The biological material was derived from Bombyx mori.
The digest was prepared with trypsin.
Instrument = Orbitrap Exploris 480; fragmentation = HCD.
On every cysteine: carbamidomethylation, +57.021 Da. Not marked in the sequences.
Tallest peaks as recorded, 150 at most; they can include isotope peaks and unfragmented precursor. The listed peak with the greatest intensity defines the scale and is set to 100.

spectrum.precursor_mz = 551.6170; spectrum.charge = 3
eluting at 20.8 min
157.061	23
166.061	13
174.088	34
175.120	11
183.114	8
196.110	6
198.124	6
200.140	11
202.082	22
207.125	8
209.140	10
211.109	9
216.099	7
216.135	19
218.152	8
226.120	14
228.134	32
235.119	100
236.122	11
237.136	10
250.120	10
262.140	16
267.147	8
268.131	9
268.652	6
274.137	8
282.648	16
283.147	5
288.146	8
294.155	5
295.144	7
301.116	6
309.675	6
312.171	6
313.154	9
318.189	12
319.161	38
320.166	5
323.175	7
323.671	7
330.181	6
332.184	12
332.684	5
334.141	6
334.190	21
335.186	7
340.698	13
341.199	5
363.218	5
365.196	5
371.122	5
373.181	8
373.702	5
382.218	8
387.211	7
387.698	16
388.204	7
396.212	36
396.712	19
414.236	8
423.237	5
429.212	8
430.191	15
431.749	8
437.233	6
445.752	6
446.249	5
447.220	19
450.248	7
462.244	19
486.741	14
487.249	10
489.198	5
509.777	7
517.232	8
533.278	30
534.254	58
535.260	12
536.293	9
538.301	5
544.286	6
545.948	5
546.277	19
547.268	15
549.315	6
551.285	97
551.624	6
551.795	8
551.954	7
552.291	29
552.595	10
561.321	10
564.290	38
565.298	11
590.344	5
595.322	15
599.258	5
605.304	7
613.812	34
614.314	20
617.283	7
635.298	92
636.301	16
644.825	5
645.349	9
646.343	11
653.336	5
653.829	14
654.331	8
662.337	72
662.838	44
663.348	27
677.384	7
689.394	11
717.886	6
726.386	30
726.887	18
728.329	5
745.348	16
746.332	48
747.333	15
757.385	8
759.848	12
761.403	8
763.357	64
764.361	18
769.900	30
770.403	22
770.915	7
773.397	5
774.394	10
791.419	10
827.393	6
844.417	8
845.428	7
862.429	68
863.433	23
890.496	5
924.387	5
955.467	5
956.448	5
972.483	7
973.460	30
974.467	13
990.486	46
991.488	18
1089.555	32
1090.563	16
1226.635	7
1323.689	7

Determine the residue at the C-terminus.
Lysine [K].

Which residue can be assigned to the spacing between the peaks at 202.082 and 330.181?
Measured gap 128.099 versus residue mass 128.095: a match to lysine (K).

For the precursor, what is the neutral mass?
The neutral mass is 1651.829 Da, from (m/z − 1.00728) × 3.

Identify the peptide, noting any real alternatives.
NSKPHVQVQTSQGDK
Confidence in the match: 99%

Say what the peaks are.
a2 174.088; internal-SK-H2O 198.124; internal-VQ-CO 200.140; b2 202.082; internal-PH-CO 207.125; internal-HV-CO 209.140; internal-SQ 216.099; internal-SK 216.135; internal-VQ 228.134; internal-PH 235.119; internal-PH M+1 236.122; internal-HV 237.136; y2 262.140; b5-NH3 2+ 274.137; b5 2+ 282.648; b5 2+ M+1 283.147; internal-QGD 301.116; b3-H2O 312.171; b3-NH3 313.154; y3 319.161; y3 M+1 320.166; b6-H2O 2+ 323.175; b6-NH3 2+ 323.671; b3 330.181; b6 2+ 332.184; b6 2+ M+1 332.684; internal-PHV 334.190; internal-HVQ 365.196; y7-H2O 2+ 373.181; b7-H2O 2+ 387.211; b7-NH3 2+ 387.698; b7 2+ 396.212; b7 2+ M+1 396.712; y4-H2O 429.212; y4-NH3 430.191; b8-NH3 2+ 437.233; b8 2+ 445.752; b8 2+ M+1 446.249; y4 447.220; internal-SKPH 450.248; internal-PHVQ 462.244; y9-H2O 2+ 486.741; b9 2+ 509.777; y5-NH3 517.232; y5 534.254; y5 M+1 535.260; a5 536.293; precursor-NH3 3+ 545.948; b5-H2O 546.277; b5-NH3 547.268; b5 564.290; b5 M+1 565.298; y11-NH3 2+ 605.304; y11 2+ 613.812; y11 2+ M+1 614.314; y6-H2O 617.283; y6 635.298; y6 M+1 636.301; b6-H2O 645.349; y12-H2O 2+ 653.336; y12-NH3 2+ 653.829; y12-NH3 2+ M+1 654.331; y12 2+ 662.337; y12 2+ M+1 662.838; y13 2+ 726.386; y13 2+ M+1 726.887; y7-H2O 745.348; y7-NH3 746.332; y7-NH3 M+1 747.333; y7 763.357; y7 M+1 764.361; y14 2+ 769.900; y14 2+ M+1 770.403; b7-H2O 773.397; b7-NH3 774.394; b7 791.419; y8-H2O 844.417; y8-H2O M+1 845.428; y8 862.429; y8 M+1 863.433; y9-H2O 972.483; y9-NH3 973.460; y9-NH3 M+1 974.467; y9 990.486; y9 M+1 991.488; y10 1089.555; y10 M+1 1090.563

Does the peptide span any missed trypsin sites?
The peptide contains none.

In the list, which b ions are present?
b2, b3, b5, b6, b7, b8 and b9.

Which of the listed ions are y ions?
y2, y3, y4, y5, y6, y7, y8, y9, y10, y11, y12, y13 and y14.

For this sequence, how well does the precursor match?
From the calculated m/z, 551.6165, an error of +0.8 ppm follows.